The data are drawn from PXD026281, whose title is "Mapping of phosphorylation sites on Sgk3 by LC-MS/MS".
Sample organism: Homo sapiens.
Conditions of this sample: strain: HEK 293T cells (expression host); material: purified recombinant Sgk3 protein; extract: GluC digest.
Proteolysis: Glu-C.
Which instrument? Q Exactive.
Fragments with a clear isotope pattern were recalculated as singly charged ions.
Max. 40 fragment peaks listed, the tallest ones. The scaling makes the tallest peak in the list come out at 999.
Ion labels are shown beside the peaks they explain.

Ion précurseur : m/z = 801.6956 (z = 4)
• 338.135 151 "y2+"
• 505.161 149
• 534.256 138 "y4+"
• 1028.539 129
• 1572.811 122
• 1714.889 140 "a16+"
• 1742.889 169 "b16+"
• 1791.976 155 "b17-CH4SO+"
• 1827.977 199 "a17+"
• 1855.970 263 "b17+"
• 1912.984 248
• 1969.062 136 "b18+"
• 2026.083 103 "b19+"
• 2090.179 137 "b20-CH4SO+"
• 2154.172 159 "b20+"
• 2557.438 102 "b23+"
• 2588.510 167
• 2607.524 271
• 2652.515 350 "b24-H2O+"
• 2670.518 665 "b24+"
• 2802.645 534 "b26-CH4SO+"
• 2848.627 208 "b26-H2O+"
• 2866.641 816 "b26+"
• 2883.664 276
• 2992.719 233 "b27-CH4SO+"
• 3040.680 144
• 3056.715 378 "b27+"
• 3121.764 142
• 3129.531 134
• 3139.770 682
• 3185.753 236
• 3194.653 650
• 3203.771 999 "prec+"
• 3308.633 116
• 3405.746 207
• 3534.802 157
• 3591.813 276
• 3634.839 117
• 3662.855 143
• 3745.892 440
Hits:
1. GTVLDDSRARGKPM[Oxidation]ELIIGKKFKLPVW[Trp->Kynurenin]E (confidence 35%)
Observed mass: 3202.753 Da